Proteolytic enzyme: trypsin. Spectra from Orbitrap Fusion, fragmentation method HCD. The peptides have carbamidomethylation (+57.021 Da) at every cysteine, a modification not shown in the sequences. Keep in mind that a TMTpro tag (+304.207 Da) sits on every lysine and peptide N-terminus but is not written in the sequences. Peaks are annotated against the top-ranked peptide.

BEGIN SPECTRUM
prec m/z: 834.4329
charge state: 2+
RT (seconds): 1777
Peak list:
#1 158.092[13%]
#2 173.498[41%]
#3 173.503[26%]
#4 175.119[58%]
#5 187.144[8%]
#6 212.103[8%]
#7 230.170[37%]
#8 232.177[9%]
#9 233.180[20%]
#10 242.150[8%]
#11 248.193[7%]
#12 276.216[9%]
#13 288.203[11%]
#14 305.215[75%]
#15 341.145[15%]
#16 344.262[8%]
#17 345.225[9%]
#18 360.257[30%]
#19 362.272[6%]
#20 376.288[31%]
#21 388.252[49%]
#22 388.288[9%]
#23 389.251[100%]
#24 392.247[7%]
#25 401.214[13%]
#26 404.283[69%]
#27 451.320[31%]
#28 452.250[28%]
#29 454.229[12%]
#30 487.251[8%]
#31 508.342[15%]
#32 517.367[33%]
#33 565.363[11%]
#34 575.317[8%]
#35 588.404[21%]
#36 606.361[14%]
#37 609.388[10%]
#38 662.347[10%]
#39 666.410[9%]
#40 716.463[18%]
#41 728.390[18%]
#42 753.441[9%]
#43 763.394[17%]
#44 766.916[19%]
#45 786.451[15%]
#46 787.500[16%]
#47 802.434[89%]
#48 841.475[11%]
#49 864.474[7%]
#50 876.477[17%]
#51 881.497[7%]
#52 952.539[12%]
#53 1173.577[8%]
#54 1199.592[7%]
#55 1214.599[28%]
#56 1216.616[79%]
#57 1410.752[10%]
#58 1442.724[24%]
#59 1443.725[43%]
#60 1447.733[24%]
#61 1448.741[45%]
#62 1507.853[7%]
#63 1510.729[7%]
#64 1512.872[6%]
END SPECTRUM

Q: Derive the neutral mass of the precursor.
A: Neutral mass: 1666.851 Da; formula: (m/z − 1.00728) × 2.

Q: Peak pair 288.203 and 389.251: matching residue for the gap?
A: The residue mass of threonine (T) is 101.048, which matches the gap of 101.048.

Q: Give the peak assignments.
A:
* 389.251 = y3
* 802.434 = precursor-CH4SO 2+
* 1216.616 = y11
* 305.215 = whole tag
* 175.119 = y1
* 452.250 = b1
* 728.390 = b4-CH4SO
* 876.477 = y8
* 763.394 = y7
* 341.145 = int PNE
* 158.092 = y1-NH3
* 454.229 = int PNEI
* 841.475 = b5-CH4SO
* 288.203 = y2
* 662.347 = y6
* 487.251 = y4-NH3
* 575.317 = y5
* 1199.592 = y11-NH3

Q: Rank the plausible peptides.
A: M[Oxidation]PNEITSADTIR, near certain

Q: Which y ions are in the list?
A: y1, y2, y3, y5, y6, y7, y8 and y11.